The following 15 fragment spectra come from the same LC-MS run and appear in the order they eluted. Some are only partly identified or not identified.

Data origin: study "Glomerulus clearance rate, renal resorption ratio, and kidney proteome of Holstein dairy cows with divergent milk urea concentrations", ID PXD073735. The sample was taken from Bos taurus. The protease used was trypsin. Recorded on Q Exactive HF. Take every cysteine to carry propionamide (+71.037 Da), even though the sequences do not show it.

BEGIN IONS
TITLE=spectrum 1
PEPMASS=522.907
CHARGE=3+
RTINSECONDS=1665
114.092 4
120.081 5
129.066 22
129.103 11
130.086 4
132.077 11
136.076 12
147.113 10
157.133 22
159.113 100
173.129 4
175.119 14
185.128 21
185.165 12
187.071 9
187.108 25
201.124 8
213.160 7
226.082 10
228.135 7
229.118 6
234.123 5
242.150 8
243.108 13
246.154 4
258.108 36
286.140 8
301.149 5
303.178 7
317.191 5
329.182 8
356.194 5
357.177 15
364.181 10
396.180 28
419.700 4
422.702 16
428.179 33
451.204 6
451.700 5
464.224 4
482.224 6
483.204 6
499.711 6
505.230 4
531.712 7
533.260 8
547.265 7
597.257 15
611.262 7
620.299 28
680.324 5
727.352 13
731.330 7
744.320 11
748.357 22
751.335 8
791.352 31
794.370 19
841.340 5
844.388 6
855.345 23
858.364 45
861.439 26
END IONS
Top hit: AGEVINQPM[+15.9949]M[+31.9898]MAAR [40%]; or AGEVINQPM[+15.9949]MM[+31.9898]AAR [35%]; or AGEVINQPMM[+31.9898]M[+15.9949]AAR [15%]
From protein: Vinculin (VCL, A0ABI0NNT6)
Fragment annotation, taking the likeliest candidate: 129.07 = b2+ | 175.12 = y1+ | 246.15 = y2+ | 258.11 = b3+ | 286.14 = internal GEV | 317.19 = y3+ | 329.18 = a4+ | 356.19 = internal INQ | 357.18 = b4+ | 396.18 = y7-CH4SO++ | 428.18 = y7++ | 597.26 = y10-NH3++ | 611.26 = y5+ | 791.35 = y7-CH4SO+ | 855.35 = y7+

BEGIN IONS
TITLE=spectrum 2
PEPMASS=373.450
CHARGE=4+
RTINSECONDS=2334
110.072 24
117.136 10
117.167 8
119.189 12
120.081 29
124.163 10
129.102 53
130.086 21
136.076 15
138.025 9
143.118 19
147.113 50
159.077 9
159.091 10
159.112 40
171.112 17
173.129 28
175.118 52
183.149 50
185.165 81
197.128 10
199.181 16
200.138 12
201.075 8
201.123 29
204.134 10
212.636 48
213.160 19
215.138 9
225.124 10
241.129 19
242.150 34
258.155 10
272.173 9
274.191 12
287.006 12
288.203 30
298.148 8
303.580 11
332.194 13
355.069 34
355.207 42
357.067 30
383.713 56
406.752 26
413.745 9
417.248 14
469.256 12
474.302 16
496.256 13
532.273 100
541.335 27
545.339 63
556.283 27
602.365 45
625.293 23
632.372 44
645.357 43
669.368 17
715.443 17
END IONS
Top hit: STHGLEVPLSHQGK via the M+1 peak [99%]
Elemental formula: C64H104N20O21 | From protein: tRNA wybutosine-synthesizing protein 3 homolog (TYW3, Q5E9U4)
Fragment annotation: 110.07 = imm H | 129.10 = y1-H2O+ | 130.09 = y1-NH3+ | 147.11 = y1+ | 204.13 = y2+ | 298.15 = a3+ | 332.19 = y3+ | 383.71 = y7++ | 469.26 = y4+ | 496.26 = b5+ | 556.28 = y5+ | 625.29 = b6+ | 669.37 = y6+

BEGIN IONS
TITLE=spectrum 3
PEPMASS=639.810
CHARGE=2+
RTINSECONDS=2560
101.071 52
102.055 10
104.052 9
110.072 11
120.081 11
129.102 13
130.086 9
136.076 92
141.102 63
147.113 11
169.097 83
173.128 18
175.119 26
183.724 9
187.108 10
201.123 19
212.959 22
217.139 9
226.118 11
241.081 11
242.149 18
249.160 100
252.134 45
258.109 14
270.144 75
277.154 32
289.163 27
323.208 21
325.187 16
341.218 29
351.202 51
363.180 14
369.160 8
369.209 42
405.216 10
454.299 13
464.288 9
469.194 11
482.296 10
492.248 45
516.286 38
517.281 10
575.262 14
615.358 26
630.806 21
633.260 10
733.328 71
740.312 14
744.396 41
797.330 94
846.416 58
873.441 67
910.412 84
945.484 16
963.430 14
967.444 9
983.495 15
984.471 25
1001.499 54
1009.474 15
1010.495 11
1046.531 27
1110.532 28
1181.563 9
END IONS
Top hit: PATVLGTM[+15.9949]EMGR [90%]; or PATVLGTMEM[+15.9949]GR [5%]
Elemental formula: C52H91N15O18S2 | From protein: Aldo-keto reductase family 7 member A2 (AKR7A2, A0AAA9S338)
Fragment annotation, taking the likeliest candidate: 102.06 = imm E | 104.05 = imm M | 141.10 = a2+ | 169.10 = b2+ | 175.12 = y1+ | 242.15 = a3+ | 252.13 = b3-H2O+ | 270.14 = b3+ | 341.22 = a4+ | 351.20 = b4-H2O+ | 363.18 = y3+ | 369.21 = b4+ | 454.30 = a5+ | 464.29 = b5-H2O+ | 482.30 = b5+ | 575.26 = y5-CH4SO+ | 630.81 = precursor-H2O++ | 733.33 = y7-CH4SO+ | 740.31 = y6+ | 797.33 = y7+ | 846.42 = y8-CH4SO+ | 910.41 = y8+ | 945.48 = y9-CH4SO+ | 1009.47 = y9+ | 1046.53 = y10-CH4SO+ | 1110.53 = y10+ | 1181.56 = y11+

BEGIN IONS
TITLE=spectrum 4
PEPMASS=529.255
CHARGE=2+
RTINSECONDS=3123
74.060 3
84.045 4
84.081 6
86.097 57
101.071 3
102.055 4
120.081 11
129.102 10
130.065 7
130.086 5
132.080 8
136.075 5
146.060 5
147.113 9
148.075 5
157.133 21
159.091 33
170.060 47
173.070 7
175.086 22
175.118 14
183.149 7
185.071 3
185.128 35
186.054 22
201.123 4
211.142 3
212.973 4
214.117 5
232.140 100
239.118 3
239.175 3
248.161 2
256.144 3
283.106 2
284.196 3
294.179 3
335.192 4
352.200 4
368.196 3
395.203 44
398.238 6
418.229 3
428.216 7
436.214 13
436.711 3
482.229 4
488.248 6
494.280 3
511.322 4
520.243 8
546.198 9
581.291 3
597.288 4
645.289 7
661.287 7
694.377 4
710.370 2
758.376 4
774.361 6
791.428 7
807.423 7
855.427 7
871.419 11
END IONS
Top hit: WPLYM[+31.9898]STK [75%]
Fragment annotation: 74.06 = imm T | 84.08 = imm K-NH3 | 86.10 = imm L/I | 129.10 = y1-H2O+ | 130.09 = y1-NH3+ | 136.08 = imm Y | 147.11 = y1+ | 159.09 = imm W | 248.16 = y2+ | 256.14 = a2+ | 335.19 = y3+ | 436.21 = y7++ | 661.29 = y5+ | 871.42 = y7+

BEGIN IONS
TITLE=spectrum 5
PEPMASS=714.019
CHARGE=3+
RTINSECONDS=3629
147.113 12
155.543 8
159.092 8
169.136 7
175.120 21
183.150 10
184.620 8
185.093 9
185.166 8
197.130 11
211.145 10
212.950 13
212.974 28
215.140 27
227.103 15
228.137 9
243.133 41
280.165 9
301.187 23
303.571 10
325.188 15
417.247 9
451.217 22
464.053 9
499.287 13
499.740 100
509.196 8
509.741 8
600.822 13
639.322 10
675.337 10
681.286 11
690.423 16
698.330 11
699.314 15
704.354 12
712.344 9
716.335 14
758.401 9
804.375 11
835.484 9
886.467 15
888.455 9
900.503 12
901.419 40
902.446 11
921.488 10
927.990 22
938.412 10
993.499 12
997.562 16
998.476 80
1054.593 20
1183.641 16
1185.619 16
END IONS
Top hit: GGGYGPQVPLSQPPEEELER via the M+1 peak [90%]
Elemental formula: C93H143N25O33 | From protein: Thyroid receptor-interacting protein 6 (TRIP6, Q3SX26)
Fragment annotation: 175.12 = y1+ | 325.19 = internal PQV | 417.25 = y3+ | 451.22 = y7++ | 499.74 = y8++ | 675.34 = y5+ | 698.33 = b8-H2O+ | 699.31 = b8-NH3+ | 712.34 = y12++ | 716.34 = b8+ | 804.38 = y6+ | 901.42 = y7+ | 998.48 = y8+

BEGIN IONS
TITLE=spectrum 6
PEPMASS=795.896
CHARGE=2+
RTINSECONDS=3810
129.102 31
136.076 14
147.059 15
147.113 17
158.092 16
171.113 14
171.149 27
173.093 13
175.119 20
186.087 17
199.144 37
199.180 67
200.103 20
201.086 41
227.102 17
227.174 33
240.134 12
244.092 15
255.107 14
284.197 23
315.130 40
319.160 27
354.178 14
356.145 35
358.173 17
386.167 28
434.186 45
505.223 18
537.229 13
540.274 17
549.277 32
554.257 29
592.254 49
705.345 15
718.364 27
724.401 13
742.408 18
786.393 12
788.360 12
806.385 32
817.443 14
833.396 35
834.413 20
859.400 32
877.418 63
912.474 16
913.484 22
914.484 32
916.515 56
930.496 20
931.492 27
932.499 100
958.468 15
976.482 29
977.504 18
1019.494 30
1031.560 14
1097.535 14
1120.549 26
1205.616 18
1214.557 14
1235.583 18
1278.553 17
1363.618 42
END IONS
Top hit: AENACVPP[+15.9949]FTVEVK [20%]; or AENACVP[+15.9949]PFTVEVK [15%]
Fragment annotation, taking the likeliest candidate: 129.10 = y1-H2O+ | 147.11 = y1+ | 173.09 = a2+ | 201.09 = b2+ | 315.13 = b3+ | 386.17 = b4+ | 817.44 = y7-H2O+ | 914.48 = y8-H2O+ | 932.50 = y8+ | 1031.56 = y9+ | 1205.62 = y10+

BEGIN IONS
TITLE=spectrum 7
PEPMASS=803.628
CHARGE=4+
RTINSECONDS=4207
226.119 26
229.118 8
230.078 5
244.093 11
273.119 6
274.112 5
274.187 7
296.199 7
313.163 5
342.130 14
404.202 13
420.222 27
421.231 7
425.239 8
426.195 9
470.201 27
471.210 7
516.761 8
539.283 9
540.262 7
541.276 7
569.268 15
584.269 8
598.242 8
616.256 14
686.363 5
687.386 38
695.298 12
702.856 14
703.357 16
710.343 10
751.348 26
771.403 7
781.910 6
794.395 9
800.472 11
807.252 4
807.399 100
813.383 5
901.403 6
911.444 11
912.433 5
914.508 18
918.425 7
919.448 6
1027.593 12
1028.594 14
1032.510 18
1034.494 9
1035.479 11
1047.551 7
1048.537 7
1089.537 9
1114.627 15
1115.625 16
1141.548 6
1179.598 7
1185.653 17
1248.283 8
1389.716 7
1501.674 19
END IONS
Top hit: AAEGSEAPVVETPGWEVPEDAGPQPGSYEVR via the M+1 peak [90%]
Elemental formula: C140H208N36O51 | From protein: Heme-binding protein 2 (HEBP2, E1BFP1)
Fragment annotation: 226.12 = internal AGP | 244.09 = internal DAG | 274.19 = y2+ | 296.20 = internal PVV | 342.13 = internal PED | 404.20 = y7++ | 425.24 = internal PVVE | 470.20 = internal PGWE | 516.76 = y9++ | 569.27 = internal PGWEV | 598.24 = b7-H2O+ | 616.26 = b7+ | 695.30 = b8-H2O+ | 710.34 = y6+ | 751.35 = y14++ | 807.40 = y7+ | 911.44 = b10+ | 918.43 = y8-NH3+ | 1032.51 = y9+ | 1035.48 = y19++ | 1089.54 = y10+ | 1141.55 = b12+ | 1501.67 = y14+

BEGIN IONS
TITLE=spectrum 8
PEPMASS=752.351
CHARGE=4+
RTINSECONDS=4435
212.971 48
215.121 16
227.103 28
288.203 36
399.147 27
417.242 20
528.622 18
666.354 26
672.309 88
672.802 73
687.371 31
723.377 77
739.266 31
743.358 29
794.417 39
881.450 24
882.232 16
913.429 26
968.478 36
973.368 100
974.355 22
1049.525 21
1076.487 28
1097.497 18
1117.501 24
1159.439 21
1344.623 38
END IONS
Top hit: LLNQEEGEYYN[+0.9840]VPIPEGDEEGNVELR [75%]; or LLNQEEGEYYNVPIPEGDEEGNVELR via the M+1 peak [10%]
From protein: Protein kinase C alpha type (PRKCA, P04409)
Fragment annotation, taking the likeliest candidate: 288.20 = y2+ | 399.15 = internal PEGD | 417.24 = y3+ | 672.31 = y12++ | 687.37 = y6+ | 913.43 = b8+ | 1076.49 = b9+ | 1117.50 = y10+

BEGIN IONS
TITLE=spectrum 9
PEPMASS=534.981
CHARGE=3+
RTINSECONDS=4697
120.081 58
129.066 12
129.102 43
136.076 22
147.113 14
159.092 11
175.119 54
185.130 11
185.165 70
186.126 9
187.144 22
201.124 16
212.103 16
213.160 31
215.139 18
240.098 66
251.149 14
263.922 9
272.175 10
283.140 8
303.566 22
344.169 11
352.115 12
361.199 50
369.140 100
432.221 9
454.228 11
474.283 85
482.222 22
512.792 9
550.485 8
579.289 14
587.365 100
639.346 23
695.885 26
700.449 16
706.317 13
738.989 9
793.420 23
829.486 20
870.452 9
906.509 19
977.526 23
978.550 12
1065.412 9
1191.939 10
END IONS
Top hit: LVIN[+0.9840]GKAITIFQER [90%]
Elemental formula: C73H123N19O21
Fragment annotation: 120.08 = imm F | 175.12 = y1+ | 185.17 = a2+ | 213.16 = b2+ | 432.22 = y3+ | 579.29 = y4+ | 639.35 = y11++ | 695.89 = y12++ | 793.42 = y6+ | 906.51 = y7+ | 977.53 = y8+

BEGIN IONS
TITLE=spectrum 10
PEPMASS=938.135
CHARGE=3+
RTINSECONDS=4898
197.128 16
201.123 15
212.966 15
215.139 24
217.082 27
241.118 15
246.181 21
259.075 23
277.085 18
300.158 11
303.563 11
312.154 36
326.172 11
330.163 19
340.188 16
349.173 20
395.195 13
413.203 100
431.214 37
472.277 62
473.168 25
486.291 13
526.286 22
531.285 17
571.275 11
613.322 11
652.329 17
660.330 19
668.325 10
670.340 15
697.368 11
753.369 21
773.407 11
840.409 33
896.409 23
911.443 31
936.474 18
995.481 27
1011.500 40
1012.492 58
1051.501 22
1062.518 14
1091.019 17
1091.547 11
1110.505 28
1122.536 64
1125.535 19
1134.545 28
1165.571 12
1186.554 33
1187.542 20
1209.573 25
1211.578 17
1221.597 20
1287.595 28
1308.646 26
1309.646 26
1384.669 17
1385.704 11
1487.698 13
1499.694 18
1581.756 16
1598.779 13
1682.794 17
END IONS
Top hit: ESGPSLVKPSQTLSLTCTASGFSLSDK via the M+1 peak [90%]
Elemental formula: C120H199N31O44S
Fragment annotation: 217.08 = b2+ | 349.17 = y3+ | 531.29 = y5-H2O+ | 571.28 = b6+ | 652.33 = b7-H2O+ | 670.34 = b7+ | 697.37 = b14-H2O++ | 753.37 = y7+ | 840.41 = y8+ | 911.44 = y9+ | 995.48 = y10-NH3+ | 1012.49 = y10+ | 1062.52 = y20-H2O++ | 1186.55 = y11+ | 1287.60 = y12+ | 1487.70 = y14+

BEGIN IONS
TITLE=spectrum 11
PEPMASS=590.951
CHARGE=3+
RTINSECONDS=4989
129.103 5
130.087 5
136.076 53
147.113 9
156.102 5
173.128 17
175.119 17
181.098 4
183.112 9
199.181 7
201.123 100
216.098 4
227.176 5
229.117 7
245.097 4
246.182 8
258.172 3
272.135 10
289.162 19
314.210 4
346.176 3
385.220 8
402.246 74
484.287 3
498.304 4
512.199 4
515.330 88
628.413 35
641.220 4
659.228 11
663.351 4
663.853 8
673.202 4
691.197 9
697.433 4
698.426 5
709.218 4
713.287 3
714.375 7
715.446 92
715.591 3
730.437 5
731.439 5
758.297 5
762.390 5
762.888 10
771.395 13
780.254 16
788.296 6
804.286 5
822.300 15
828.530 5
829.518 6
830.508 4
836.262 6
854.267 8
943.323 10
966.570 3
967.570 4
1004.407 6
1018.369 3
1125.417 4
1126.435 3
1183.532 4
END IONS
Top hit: M[+31.9898]PCTEDYLSLILNR [80%]
Fragment annotation: 136.08 = imm Y | 173.13 = internal LS-CO | 175.12 = y1+ | 183.11 = internal LS-H2O | 199.18 = internal LI-CO | 201.12 = internal LS | 227.18 = internal LI | 258.17 = y4++ | 272.14 = y2-NH3+ | 289.16 = y2+ | 314.21 = internal LSL | 385.22 = y3-NH3+ | 402.25 = y3+ | 498.30 = y4-NH3+ | 515.33 = y4+ | 628.41 = y5+ | 697.43 = y6-H2O+ | 698.43 = y6-NH3+ | 715.45 = y6+ | 780.25 = b6+ | 828.53 = y7+ | 943.32 = b7+ | 1125.42 = b9-H2O+

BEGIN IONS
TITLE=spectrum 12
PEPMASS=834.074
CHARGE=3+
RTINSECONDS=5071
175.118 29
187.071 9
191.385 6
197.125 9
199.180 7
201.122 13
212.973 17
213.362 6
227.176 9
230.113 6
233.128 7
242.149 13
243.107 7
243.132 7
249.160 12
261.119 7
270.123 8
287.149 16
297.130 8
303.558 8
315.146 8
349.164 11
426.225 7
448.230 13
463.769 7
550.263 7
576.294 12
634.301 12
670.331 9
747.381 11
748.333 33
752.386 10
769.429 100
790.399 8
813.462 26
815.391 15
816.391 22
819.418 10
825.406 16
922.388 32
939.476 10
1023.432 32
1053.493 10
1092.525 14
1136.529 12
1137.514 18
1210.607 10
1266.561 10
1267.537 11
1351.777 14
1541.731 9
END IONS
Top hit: QWVEGDKLYLELTCGDQVCR via the M+3 peak [99%]
Elemental formula: C108H169N29O35S2 | From protein: RBP2 protein (RBP2, A7MBG1)
Fragment annotation: 175.12 = y1+ | 287.15 = a2+ | 297.13 = b2-H2O+ | 315.15 = b2+ | 349.16 = y2+ | 448.23 = y3+ | 576.29 = y4+ | 748.33 = y6+ | 922.39 = y7+ | 939.48 = b8-NH3+ | 1023.43 = y8+ | 1136.53 = y9+ | 1541.73 = y12+

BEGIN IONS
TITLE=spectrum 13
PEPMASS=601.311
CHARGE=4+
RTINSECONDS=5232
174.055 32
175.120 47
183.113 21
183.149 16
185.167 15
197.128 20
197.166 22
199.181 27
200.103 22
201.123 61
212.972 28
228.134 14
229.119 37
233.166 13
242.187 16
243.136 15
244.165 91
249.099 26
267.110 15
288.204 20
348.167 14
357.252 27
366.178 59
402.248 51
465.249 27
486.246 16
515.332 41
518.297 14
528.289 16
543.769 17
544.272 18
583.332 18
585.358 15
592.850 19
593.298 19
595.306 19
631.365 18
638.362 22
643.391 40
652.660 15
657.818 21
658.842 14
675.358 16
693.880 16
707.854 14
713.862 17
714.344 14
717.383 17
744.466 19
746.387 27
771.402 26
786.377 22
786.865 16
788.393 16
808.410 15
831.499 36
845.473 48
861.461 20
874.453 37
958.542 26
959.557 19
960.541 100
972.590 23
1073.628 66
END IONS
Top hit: VRDFLDQLVEVDGKEEAGGPAR via the M+2 peak [90%]
Elemental formula: C103H166N30O36 | From protein: RAS protein activator like 1 (RASAL1, A0A3Q1N802)
Fragment annotation: 175.12 = y1+ | 486.25 = y10++ | 528.29 = y6+ | 543.77 = y11++ | 544.27 = y11++ iso1 | 593.30 = y12++ | 631.37 = b5+ | 657.82 = y13++ | 746.39 = b6+ | 786.38 = y8+ | 874.45 = b7+

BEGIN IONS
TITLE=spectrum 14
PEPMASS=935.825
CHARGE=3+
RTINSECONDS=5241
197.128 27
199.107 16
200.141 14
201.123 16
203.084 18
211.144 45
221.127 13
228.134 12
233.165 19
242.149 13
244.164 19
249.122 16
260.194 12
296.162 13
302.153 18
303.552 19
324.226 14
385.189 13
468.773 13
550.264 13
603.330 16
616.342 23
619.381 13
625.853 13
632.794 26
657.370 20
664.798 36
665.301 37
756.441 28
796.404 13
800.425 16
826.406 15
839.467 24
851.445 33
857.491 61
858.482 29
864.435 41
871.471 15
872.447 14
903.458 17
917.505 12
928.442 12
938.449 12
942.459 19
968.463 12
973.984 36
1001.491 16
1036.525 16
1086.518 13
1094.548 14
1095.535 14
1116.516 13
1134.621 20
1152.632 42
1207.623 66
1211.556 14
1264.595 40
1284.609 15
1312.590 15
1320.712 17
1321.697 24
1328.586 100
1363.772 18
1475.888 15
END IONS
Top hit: KAGWTIVTPPTPIIPDDHPLWM[+15.9949]SSK via the M+2 peak [85%]
Elemental formula: C130H199N31O36S
Fragment annotation: 200.14 = b2+ | 296.16 = internal TPP | 324.23 = internal PII | 468.77 = b9-H2O++ | 616.34 = b12-H2O++ | 619.38 = internal PPTPII | 657.37 = b6+ | 664.80 = y11++ | 665.30 = y11++ iso1 | 756.44 = b7+ | 800.43 = y7-CH4SO+ | 826.41 = y14++ | 839.47 = b8-H2O+ | 857.49 = b8+ | 864.44 = y7+ | 973.98 = y17++ | 1001.49 = y8+ | 1116.52 = y9+ | 1134.62 = b11-H2O+ | 1152.63 = b11+ | 1264.60 = y11-CH4SO+ | 1328.59 = y11+ | 1475.89 = b14+

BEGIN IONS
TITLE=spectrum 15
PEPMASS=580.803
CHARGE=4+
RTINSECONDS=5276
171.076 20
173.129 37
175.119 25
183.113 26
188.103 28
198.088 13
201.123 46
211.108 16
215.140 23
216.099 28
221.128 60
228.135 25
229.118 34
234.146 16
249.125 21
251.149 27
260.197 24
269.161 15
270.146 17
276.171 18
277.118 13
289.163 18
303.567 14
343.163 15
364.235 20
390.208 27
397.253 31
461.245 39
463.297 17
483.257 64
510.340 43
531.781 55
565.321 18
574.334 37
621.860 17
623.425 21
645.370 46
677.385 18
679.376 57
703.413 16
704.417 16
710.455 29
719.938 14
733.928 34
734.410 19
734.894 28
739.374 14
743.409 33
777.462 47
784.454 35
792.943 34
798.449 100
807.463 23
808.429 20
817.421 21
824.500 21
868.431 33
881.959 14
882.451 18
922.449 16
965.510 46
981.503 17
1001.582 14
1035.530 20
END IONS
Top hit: NTVEIFKFEEEENSLLHLK via the M+1 peak [99%]
Elemental formula: C105H163N25O34 | From protein: Serum paraoxonase/arylesterase 2 (PON2, Q58DS7)
Fragment annotation: 188.10 = a2+ | 198.09 = b2-H2O+ | 216.10 = b2+ | 260.20 = y2+ | 397.25 = y3+ | 510.34 = y4+ | 623.43 = y5+ | 710.46 = y6+ | 807.46 = y7-NH3+ | 808.43 = y13++ | 824.50 = y7+ | 881.96 = y14++